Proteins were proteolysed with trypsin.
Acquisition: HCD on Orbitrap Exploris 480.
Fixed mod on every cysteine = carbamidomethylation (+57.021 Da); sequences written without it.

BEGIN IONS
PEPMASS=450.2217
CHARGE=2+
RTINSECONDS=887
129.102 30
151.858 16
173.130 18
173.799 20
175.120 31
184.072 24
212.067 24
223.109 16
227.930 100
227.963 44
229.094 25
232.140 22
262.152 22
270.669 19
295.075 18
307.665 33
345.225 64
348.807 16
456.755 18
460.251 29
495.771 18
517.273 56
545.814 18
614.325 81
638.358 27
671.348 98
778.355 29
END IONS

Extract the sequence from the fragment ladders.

For the precursor at m/z 450.2217 in charge state 2+, the neutral mass is 898.429 Da.

y ladder (C-terminus first), start = water + proton (19.018):
y1 175.120: +156.102 = R
y2 232.140: +57.020 = G
y3 345.225: +113.085 = L/I
y4 460.251: +115.026 = D
y5 517.273: +57.022 = G
y6 614.325: +97.052 = P
y7 671.348: +57.023 = G
Gap between the last y ion and the whole peptide (MH+): 228.09 = a gap (could be M + P, or N + N, in either order)

So far the sequence reads [228.09]GPGDLGR, with masses in place of the unread parts. Any L could be I.

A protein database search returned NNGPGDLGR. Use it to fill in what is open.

The gap of 228.09 is NN, calculated 228.086.
Whole peptide: calculated 898.426 Da, measured 898.429.

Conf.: 99%
Annotated peaks: 175.120: y1, 212.067: b2-NH3, 229.094: b2, 232.140: y2, 307.665: y6++, 345.225: y3, 460.251: y4, 517.273: y5, 614.325: y6, 671.348: y7